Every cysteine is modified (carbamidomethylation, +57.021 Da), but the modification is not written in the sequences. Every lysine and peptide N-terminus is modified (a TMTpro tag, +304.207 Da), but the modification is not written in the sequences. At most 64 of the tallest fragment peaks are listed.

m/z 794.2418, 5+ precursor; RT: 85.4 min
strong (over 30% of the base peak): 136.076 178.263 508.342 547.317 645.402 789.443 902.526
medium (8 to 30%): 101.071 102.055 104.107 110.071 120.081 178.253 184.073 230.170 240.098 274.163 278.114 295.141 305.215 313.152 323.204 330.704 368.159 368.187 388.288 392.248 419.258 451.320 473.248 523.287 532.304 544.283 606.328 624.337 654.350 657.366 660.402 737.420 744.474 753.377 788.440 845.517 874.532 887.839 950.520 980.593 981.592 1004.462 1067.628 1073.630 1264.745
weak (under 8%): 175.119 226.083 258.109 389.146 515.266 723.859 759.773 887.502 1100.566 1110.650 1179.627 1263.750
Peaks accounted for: y1 = 451.320, y2 = 508.342, y3 = 645.402, y3++ = 323.204, y4 = 744.474, y5 = 845.517, y7 = 1073.630, y10++ = 874.532, y14++ = 1110.650, y15+++ = 759.773, y19+++ = 887.502, b1 = 419.258, b2 = 547.317, b3 = 660.402, b4 = 789.443, b5 = 902.526, b7 = 1179.627, internal YN = 278.114, internal QPS-H2O = 295.141, internal QPS = 313.152, imm(Q) = 101.071, imm(E) = 102.055, imm(H) = 110.071, imm(F) = 120.081, imm(Y) = 136.076, whole tag = 305.215, y19+++ iso1 = 887.839
Assignment: NQLEIYNQPSQAGPFDIKEIEVTVHGK
How sure: very high
Modifications: only the fixed ones
Matched intensity: 55%
Bond coverage: 16 of 26
Protein: Dystrophin (Dmd, P11531)
Taxon: Mus musculus

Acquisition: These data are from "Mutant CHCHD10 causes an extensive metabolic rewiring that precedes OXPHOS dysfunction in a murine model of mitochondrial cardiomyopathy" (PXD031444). Sample species: Mus musculus. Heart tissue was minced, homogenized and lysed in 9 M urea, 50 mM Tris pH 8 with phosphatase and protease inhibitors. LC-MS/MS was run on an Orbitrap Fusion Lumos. Recorded for this sample: material: heart. Protease for the digest: trypsin. Precursors were fragmented using HCD; instrument: Orbitrap Fusion Lumos.